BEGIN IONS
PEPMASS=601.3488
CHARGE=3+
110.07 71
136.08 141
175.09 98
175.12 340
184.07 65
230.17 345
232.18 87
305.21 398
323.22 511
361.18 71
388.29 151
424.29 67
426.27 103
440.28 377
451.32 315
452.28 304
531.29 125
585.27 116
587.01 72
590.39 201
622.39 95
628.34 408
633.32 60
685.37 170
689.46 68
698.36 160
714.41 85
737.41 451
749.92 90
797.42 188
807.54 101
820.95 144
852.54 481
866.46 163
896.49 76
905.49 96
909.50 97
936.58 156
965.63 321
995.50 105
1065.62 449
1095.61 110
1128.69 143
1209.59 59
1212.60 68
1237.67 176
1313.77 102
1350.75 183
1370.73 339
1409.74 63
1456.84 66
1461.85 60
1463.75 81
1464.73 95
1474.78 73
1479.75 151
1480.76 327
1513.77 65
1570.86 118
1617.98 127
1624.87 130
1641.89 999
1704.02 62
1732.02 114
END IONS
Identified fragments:
| m/z | ion |
|---|---|
| 451.32 | y1 +K[TMTpro] |
| 807.54 | y4 +TVR |
| 936.58 | y5 +E |
| 1065.62 | y6 +E |
| 1237.67 | y8 +GD |
| 1350.75 | y9 +L |
| 452.28 | b1 +[TMTpro]-F |
| 622.39 | b3 +LG |
| 737.41 | b4 +D |
| 866.46 | b5 +E |
| 995.50 | b6 +E |
| 590.39 | y2-NH3 |
| 689.46 | y3-NH3 |
| 424.29 | a1 |
| 305.21 | cleaved tag |
Candidates, best first:
1. [TMTpro]-FLGDEETVRK[TMTpro] (near certain)
Modifications: a TMTpro tag on the N-terminus and a TMTpro tag on K10
Bond coverage: 7 of 9
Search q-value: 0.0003
Order not fixed by the main ion series: T7-R9

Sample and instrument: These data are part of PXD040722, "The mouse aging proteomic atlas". This sample is of Mus musculus origin. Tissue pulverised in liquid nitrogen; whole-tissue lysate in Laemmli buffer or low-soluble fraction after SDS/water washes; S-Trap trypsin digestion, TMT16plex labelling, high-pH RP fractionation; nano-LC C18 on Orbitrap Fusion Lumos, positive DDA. Experimental condition: strain: C57BL/6J; genotype: wild type; mixed in run: ages 6, 15, 24 and 30 months. The digesting enzyme was trypsin. Source instrument: Orbitrap Fusion Lumos.